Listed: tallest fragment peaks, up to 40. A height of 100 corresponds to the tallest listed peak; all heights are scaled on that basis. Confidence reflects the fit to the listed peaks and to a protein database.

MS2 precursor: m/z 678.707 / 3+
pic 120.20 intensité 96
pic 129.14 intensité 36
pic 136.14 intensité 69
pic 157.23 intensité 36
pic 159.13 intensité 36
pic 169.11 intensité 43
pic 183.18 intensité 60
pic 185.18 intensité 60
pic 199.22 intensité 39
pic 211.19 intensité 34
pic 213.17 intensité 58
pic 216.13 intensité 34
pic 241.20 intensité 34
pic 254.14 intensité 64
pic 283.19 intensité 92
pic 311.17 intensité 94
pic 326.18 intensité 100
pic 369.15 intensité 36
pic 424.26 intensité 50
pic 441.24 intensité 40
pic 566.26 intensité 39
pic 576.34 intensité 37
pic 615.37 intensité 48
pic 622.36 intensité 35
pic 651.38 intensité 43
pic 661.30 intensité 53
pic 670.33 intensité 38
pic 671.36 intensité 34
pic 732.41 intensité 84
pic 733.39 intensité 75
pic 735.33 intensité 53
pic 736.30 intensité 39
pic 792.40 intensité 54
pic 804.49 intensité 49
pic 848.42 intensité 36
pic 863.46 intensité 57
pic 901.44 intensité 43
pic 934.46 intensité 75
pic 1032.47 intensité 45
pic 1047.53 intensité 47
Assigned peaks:
- 120.20: imm F
- 129.14: y1-H2O
- 185.18: b3^2+
- 369.15: b3
- 622.36: y5
- 732.41: b6
- 735.33: y6
- 848.42: y7
Matches:
1. IRVDTFPAASQLINTLM[+15.9949]K (confidence 0.90)
Molecular formula: C90H152N24O27S; Calculated mass: 2033.0979 Da; Matched intensity: 21%; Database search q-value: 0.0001; Measured neutral mass: 2033.099 Da

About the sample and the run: The specimen is from Salmonella phage SPN3US. Conditions of this sample: material: cells; medium: M9CA medium with glucose. Proteins were cut into peptides with trypsin. Instrument for these spectra: Orbitrap Fusion Lumos. The fragment scans are low resolution (about ±0.5 m/z).